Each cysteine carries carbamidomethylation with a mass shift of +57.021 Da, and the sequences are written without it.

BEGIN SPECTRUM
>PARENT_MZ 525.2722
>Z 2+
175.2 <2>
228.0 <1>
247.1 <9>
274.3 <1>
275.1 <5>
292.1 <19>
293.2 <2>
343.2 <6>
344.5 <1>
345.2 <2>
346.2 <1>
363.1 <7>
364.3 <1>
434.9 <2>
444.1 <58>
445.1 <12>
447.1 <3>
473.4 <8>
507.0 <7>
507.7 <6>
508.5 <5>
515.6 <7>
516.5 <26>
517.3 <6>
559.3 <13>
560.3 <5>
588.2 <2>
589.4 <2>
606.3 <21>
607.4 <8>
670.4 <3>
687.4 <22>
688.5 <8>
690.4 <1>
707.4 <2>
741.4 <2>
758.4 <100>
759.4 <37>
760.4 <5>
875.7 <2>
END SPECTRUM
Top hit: YKAQDTPAR
Confidence in the match: 99%
Modifications: none | Molecular formula: C45H72N14O15 | Theoretical neutral mass: 1048.5302 Da | Mass error: -0.3 ppm | Share of listed intensity explained: 82% | Protein match: Transformation/transcription domain-associated protein (TRRAP, Q9Y4A5) | Location: 1007-1015 | Species: Homo sapiens | Neutral mass: 1048.530 Da | Order taken from the database: Y1-K2, P7-R9
Assigned peaks: b2-NH3 275.1 | b2 292.1 | y3 343.2 | b3-H2O 345.2 | b3 363.1 | b3 isotope 364.3 | y8-H2O^2 434.9 | y4 or y8^2 444.1 | b4-H2O 473.4 | p-H2O^2 516.5 | y5 559.3 | y5 isotope 560.3 | b5 606.3 | b5 isotope 607.4 | y6-NH3 670.4 | y6 687.4 | y6 isotope 688.5 | b6 707.4 | y7 758.4 | y7 isotope 759.4

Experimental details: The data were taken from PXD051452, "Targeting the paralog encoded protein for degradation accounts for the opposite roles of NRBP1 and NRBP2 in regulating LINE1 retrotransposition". Source species: Homo sapiens. Conditions of this sample: strain: MCF-7; material: cells; extract: immunoprecipitate, in-gel trypsin digest. The protease here was trypsin. MS2 resolution: low (0.5 m/z tolerance).